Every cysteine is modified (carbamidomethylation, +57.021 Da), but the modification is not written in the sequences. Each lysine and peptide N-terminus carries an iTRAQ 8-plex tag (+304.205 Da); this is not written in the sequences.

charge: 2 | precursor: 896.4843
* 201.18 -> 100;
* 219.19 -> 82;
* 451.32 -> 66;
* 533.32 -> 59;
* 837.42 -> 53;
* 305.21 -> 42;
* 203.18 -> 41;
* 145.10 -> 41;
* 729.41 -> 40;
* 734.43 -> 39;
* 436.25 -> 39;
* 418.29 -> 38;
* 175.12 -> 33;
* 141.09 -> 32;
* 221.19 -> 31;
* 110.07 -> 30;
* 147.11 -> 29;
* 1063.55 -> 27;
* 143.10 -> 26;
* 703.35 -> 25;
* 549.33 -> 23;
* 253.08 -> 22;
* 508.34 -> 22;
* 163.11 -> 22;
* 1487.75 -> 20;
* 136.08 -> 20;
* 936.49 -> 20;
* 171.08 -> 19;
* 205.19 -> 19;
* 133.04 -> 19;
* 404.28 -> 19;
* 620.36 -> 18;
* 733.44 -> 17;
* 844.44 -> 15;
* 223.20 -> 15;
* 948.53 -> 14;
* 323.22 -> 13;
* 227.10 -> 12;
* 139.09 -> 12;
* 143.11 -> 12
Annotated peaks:
451.32	y1 +K
729.41	y3 +YD
844.44	y4 +N[Deamidated]
418.29	b1 +L
533.32	b2 +D
620.36	b3 +S
733.44	b4 +L
948.53	b7 +SGA
1063.55	b8 +N[Deamidated]
136.08	immonium Y
ID: LDSLSGAN[Deamidated]YDK, 99%
PTMs: deamidation on N8
Elemental formula: C64[13C]14H126N18[15N]2O27
Theoretical neutral mass: 1790.9512 Da
Precursor error: +1.6 ppm
Explained intensity: 26%

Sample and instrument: The sample under study is from Penaeus vannamei. Experimental condition: material: hepatopancreas; treatment: white spot syndrome virus infection; time: 12 h post infection. Protein digestion was performed with trypsin. Data were collected on Q Exactive HF.